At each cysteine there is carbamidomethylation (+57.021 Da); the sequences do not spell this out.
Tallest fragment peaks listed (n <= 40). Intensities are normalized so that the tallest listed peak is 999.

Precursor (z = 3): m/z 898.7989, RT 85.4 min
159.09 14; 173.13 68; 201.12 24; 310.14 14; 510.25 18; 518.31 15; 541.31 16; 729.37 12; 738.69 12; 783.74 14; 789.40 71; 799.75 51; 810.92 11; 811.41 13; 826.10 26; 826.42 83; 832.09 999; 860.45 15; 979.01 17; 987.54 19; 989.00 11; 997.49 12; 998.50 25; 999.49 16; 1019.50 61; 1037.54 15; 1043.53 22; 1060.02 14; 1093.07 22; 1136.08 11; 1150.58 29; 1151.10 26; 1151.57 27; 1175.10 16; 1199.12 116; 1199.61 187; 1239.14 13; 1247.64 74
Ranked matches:
- SLPPDVEFNRPFLCILYDRNTK | high, 90%
PTMs: only the fixed ones | Elemental formula: C122H188N32O35S | Backbone bonds with an ion: 8 of 21 | From protein: Alpha-1-antiproteinase (SERPINA1, P34955) | Protein positions: 381-402 | Protein's organism: Bos taurus | Neutral mass: 2693.375 Da | Specificity: one end was not made by the enzyme | Stretches of unproven order: S1-L2, F8-N9, R10-D18, R19-K22
Peak annotations:
173.13 → a2+
201.12 → b2+
510.25 → b5+
518.31 → y4+
799.75 → y19+++
832.09 → y20+++
979.01 → y15++
999.49 → b9+
1043.53 → y16++
1093.07 → y17++
1150.58 → y18++
1199.12 → y19++
1199.61 → y19++ isotope
1239.14 → y20-NH3++
1247.64 → y20++

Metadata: Sample origin: Mus musculus. Sample details: strain: MIN6; material: small extracellular vesicles from beta cells; treatment: pro-inflammatory cytokines. The digesting enzyme was trypsin. Which instrument and fragmentation? Orbitrap Fusion Lumos and HCD.